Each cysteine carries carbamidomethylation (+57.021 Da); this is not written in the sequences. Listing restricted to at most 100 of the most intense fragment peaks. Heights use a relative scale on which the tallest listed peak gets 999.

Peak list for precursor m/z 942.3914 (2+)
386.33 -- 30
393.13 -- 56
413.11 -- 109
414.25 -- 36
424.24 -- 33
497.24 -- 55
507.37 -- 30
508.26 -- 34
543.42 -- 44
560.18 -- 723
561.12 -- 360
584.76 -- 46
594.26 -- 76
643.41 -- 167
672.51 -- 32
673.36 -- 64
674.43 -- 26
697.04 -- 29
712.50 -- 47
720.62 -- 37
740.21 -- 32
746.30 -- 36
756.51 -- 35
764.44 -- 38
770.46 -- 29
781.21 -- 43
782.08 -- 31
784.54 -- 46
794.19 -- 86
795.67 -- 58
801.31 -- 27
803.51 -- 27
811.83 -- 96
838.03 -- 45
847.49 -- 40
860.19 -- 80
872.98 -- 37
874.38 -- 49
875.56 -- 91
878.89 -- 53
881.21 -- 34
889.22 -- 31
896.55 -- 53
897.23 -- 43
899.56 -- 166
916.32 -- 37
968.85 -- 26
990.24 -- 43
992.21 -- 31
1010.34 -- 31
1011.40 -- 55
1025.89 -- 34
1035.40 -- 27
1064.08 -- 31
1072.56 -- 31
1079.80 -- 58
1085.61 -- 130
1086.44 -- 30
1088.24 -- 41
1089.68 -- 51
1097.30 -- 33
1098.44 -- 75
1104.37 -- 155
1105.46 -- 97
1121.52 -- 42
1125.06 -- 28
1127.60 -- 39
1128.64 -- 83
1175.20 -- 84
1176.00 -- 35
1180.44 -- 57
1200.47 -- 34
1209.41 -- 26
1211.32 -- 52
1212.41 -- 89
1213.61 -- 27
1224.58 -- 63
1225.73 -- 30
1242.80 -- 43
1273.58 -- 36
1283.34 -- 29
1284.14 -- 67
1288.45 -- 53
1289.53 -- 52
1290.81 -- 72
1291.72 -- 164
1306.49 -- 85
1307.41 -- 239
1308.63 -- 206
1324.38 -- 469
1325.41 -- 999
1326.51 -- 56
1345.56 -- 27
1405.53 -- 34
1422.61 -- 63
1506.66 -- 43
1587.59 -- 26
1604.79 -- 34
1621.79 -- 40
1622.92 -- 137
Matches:
  FACTNWDDSNLPSLDE	90%
Modified residues: only the fixed ones | Formula: C80H114N20O31S | Share of listed intensity explained: 32% | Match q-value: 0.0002 | Protein match: Alkali-sensitive linkage protein 1 (asl1, Q09788) | Observed mass: 1882.768 Da | Order taken from the database: F1-N5, P12-L14, D15-E16
Fragment ions:
560.18 y(5)+
561.12 y(5)+ isotope
594.26 b(5)+
673.36 y(6)+
674.43 y(6)+ isotope
874.38 y(8)+
992.21 b(8)-H2O+
1010.34 b(8)+
1097.30 b(9)+
1104.37 y(10)+
1105.46 y(10)+ isotope
1211.32 b(10)+
1306.49 b(11)-H2O+
1307.41 b(11)-NH3+
1324.38 b(11)+
1621.79 b(14)+

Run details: Taxonomy: Schizosaccharomyces pombe OY26. Sample conditions: strain: oy26; material: whole cell lysate; extract: in-gel digest with GluC. Proteins were subjected to digestion with Glu-C. How were the spectra acquired? On LTQ Orbitrap Elite, using CID. Expect fragment mass errors of up to 0.5 m/z.